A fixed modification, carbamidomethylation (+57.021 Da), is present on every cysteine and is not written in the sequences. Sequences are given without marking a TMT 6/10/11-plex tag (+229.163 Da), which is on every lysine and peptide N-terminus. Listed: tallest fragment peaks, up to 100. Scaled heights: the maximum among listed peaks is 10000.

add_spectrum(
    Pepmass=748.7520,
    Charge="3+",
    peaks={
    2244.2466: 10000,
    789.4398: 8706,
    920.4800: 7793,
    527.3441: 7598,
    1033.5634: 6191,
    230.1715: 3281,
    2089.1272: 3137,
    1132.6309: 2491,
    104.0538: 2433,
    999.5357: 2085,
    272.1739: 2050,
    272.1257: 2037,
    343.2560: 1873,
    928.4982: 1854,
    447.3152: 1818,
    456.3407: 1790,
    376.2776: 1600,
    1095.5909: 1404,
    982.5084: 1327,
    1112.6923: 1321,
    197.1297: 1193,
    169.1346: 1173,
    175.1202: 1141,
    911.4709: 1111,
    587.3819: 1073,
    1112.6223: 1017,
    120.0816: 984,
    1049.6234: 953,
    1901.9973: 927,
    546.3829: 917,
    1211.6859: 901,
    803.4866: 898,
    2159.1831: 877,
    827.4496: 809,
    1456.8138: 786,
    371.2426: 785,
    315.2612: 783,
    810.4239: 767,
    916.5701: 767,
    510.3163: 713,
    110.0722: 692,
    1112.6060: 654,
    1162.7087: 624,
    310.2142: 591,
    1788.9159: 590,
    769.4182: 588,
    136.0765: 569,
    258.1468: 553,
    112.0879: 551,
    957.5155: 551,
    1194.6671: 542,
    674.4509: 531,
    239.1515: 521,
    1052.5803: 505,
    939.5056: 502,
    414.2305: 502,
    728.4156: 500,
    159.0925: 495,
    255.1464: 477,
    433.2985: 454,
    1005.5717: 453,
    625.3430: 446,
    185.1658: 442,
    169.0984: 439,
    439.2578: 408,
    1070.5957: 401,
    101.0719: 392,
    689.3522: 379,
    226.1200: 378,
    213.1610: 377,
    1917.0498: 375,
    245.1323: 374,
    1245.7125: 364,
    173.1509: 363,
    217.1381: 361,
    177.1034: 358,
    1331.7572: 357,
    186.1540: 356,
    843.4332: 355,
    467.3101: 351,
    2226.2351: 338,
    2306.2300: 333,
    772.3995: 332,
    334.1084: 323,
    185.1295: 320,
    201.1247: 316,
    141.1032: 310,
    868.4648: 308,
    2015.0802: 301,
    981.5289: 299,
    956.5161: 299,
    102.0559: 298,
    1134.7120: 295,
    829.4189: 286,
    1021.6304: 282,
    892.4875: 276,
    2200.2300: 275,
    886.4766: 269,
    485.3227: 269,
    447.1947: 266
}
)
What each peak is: {"y1 +R": 175.1202, "y2 +P": 272.1739, "y4 +VR": 527.3441, "y7 +GQD": 827.4496, "y7^2": 414.2305, "y8 +T": 928.4982, "y9 +A": 999.5357, "y10 +L": 1112.6223, "y11 +V": 1211.6859, "y13^2 +ML": 728.4156, "y16 +MSD": 1788.9159, "y17 +L": 1901.9973, "b1 +L": 343.2560, "b2 +L": 456.3407, "b3 +M": 587.3819, "b5 +SD": 789.4398, "b6 +M": 920.4800, "b7 +L": 1033.5634, "b8 +V": 1132.6309, "b9 +L": 1245.7125, "y2-NH3": 255.1464, "y4-NH3": 510.3163, "y5-NH3": 625.3430, "y7-NH3": 810.4239, "y8-NH3": 911.4709, "y9-H2O": 981.5289, "y9-NH3": 982.5084, "y10-NH3": 1095.5909, "y11-NH3": 1194.6671, "b12-H2O": 1456.8138, "a1": 315.2612, "a6": 892.4875, "a7": 1005.5717, "p": 2244.2466, "internal LA": 185.1295, "internal LV-CO": 185.1658, "internal LV": 213.1610, "internal LM-CO": 217.1381, "internal LM": 245.1323, "internal MSD": 334.1084, "internal LMSD": 447.1947, "Imm-Q": 101.0719, "Imm-M": 104.0538, "Imm-R-NH3": 112.0879, "intact tag": 230.1715}
Candidate: LLMSDMLVLATGQDVRPR
How sure: 99%
PTMs: only the fixed ones
Formula: C94[13C]4H171N26[15N]O28S2
Monoisotopic mass: 2243.2333 Da
Precursor error: +0.4 ppm
Backbone bonds with an ion: 13 of 17
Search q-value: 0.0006
Source protein: Flp pilus assembly protein CpaB (cpaB3, Q0KCZ7)
Location: 181-198
Order not shown by the fragments: S4-D5, G12-D14, V15-R16

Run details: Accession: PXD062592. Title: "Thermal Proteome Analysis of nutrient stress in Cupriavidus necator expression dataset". The sample derives from Cupriavidus necator H16. Experimental condition: strain: H16; material: cells. Digestion was done with trypsin. Instrument | Q Exactive. The software merged each recognised isotope cluster into one peak at charge 1.